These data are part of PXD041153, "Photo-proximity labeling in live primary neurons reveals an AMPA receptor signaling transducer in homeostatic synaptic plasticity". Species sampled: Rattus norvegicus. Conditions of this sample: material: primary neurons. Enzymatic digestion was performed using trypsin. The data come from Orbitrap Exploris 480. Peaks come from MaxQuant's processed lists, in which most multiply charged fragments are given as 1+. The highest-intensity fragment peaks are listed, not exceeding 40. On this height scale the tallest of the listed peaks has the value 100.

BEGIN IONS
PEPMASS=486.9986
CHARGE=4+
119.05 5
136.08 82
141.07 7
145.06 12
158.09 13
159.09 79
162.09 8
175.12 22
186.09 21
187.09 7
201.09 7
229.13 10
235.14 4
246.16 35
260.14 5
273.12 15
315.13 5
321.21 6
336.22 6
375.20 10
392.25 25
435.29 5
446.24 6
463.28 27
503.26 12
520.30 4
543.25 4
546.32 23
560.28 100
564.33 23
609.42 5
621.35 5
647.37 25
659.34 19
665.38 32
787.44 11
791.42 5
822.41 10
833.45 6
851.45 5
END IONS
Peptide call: [TMTpro]-SATTWSGQYVGGAEAR
Chance of being right: 99%
Chemical formula: C78[13C]7H130N22[15N]2O28 | Theoretical neutral mass: 1943.9662 Da | Error: -0.5 ppm | Intensity explained: 89% | Bond coverage: 13 of 15 | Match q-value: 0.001 | Protein's organism: Streptomyces avidinii | Precursor neutral mass: 1943.965 Da
Labelled peaks:
136.08  immonium Y
145.06  internal SG
158.09  y1-NH3
159.09  immonium W
175.12  y1
186.09  internal GQ
201.09  internal AE
229.13  y2-NH3
246.16  y2
273.12  internal SGQ
315.13  internal GGAE
375.20  y3
392.25  b1
435.29  a2
446.24  y4
463.28  b2
503.26  y5
543.25  y6-NH3
546.32  b3-H2O
560.28  y6
564.33  b3
647.37  b4-H2O
659.34  y7
665.38  b4
822.41  y8
833.45  b5-H2O
851.45  b5